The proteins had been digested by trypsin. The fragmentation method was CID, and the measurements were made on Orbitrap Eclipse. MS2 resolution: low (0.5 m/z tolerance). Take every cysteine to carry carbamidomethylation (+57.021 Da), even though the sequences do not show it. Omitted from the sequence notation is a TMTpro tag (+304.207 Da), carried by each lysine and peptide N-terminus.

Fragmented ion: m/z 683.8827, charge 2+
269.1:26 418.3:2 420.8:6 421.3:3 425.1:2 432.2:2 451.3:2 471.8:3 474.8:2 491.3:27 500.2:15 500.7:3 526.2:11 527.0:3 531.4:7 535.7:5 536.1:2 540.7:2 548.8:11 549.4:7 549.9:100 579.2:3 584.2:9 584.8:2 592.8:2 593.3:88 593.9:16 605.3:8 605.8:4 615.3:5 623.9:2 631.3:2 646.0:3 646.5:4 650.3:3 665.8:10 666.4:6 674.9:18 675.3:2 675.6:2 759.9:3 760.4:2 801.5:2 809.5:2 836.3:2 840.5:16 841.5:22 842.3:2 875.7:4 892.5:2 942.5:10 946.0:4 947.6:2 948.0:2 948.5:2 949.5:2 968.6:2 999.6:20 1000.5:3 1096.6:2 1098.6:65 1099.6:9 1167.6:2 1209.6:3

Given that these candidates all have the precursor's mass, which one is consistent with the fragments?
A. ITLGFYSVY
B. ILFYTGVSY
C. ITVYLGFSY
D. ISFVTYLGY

B (ILFYTGVSY).

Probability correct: 99%
Matched peaks:
269.1 y2
418.3 b1
425.1 y4
526.2 y5
531.4 b2
674.9 precursor-H2O++
841.5 b4
942.5 b5
999.6 b6
1000.5 b6 M+1
1098.6 b7
1099.6 b7 M+1